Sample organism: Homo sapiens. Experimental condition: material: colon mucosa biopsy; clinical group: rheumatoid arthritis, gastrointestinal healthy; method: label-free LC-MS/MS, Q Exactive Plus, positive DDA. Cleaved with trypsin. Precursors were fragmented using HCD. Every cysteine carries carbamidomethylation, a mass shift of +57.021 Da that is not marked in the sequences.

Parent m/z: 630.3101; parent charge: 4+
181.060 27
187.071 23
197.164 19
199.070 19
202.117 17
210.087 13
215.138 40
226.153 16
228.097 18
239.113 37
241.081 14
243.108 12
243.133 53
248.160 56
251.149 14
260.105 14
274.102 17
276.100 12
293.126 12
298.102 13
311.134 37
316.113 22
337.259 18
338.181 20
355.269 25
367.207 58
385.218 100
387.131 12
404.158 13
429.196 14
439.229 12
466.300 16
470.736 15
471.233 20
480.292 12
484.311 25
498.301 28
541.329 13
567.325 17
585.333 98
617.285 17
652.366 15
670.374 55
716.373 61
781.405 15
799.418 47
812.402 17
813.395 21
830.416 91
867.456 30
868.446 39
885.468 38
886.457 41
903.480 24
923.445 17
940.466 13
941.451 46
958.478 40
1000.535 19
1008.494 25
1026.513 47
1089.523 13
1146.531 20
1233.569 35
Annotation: 187.071: internal-EG; 215.138: internal-LE-28; 239.113: internal-HT; 243.108: internal-QN; 243.133: internal-LE; 248.160: y2; 251.149: internal-IH; 260.105: internal-MQ; 274.102: internal-ESG; 276.100: internal-SGM; 298.102: internal-EGE-18; 316.113: internal-EGE; 337.259: b3-18; 338.181: internal-SIH; 355.269: b3; 367.207: y3-18; 385.218: y3; 404.158: internal-SGMQ; 429.196: internal-LEGE; 439.229: internal-SIHT; 466.300: b4-18; 470.736: y8-18^2; 471.233: y8-17^2; 480.292: y4-18; 484.311: b4; 498.301: y4; 541.329: b5; 567.325: y5-18; 585.333: y5; 617.285: y11^2; 652.366: b6-18; 670.374: b6; 716.373: y6; 781.405: b7-18; 799.418: b7; 812.402: y7-18; 813.395: y7-17; 830.416: y7; 868.446: b8-18; 886.457: b8; 940.466: y8-18; 941.451: y8-17; 958.478: y8; 1089.523: y9; 1146.531: y10; 1233.569: y11
Possible identities:
* KLLEGEESRLESGMQNMSIHTK as its M+1 isotope, 0.50
* KLLEGEESR[Deamidated]LESGMQNMSIHTK, 0.40
Organism: Homo sapiens